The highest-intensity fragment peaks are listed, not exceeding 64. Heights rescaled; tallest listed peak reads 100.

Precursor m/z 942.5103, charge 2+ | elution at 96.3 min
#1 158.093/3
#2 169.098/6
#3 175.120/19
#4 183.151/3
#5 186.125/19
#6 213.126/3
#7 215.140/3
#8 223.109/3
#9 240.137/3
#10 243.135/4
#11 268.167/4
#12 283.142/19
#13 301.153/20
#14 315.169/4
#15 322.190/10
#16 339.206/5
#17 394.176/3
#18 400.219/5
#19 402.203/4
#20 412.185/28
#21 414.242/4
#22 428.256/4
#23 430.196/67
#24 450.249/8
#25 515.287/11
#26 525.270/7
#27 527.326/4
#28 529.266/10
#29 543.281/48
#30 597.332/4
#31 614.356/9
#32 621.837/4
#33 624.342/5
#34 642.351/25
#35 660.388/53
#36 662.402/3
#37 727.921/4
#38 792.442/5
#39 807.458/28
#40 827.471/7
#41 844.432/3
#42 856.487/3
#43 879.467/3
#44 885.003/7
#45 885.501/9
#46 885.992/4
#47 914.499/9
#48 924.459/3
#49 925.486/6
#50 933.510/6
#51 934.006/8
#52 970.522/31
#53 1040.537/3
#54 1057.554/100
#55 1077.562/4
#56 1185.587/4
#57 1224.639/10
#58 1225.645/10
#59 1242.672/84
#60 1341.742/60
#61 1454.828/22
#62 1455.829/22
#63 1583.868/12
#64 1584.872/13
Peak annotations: 158.093 is y1-17; 175.120 is y1; 186.125 is internal GK; 215.140 is internal EI-28; 243.135 is internal EI; 283.142 is b3-18; 301.153 is b3; 315.169 is internal GKE; 322.190 is y2; 339.206 is internal PIQ; 402.203 is a4; 412.185 is b4-18; 414.242 is b7(2+); 428.256 is internal GKEI; 430.196 is b4; 450.249 is y3; 515.287 is a5; 525.270 is b5-18; 527.326 is internal EIVK[+57.0215]; 543.281 is b5; 614.356 is a6; 621.837 is y9(2+); 624.342 is b6-18; 642.351 is b6; 660.388 is y5; 727.921 is y11(2+); 792.442 is y12(2+); 807.458 is y6; 827.471 is b7; 856.487 is y13(2+); 885.003 is y14(2+); 885.501 is y14(2+)+i; 914.499 is b8; 933.510 is precursor-18(2+); 934.006 is precursor-17(2+); 970.522 is y7; 1040.537 is y8-17; 1057.554 is y8; 1077.562 is b9; 1224.639 is b10; 1225.645 is y9-17; 1242.672 is y9; 1341.742 is y10; 1454.828 is y11; 1455.829 is y11+i; 1583.868 is y12; 1584.872 is y12+i
Peptide matches:
1) DGKEIVK[+57.0215]SYFPIQFR: 0.90
Modified residues: carbamidomethylation on K7
Theoretical neutral mass: 1882.9941 Da
Mass error: +6.3 ppm
Intensity explained: 92%
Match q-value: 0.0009
Neutral mass: 1883.006 Da
Residues whose order the peaks leave open: P11-I12

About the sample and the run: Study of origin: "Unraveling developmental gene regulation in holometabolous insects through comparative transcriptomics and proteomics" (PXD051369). The sample analysed here came from Bombyx mori. Sample details: material: whole animal; time: egg, freshly laid (white); stage: egg. Protein cleavage by trypsin. MS instrument: Orbitrap Exploris 480 | fragmentation: HCD.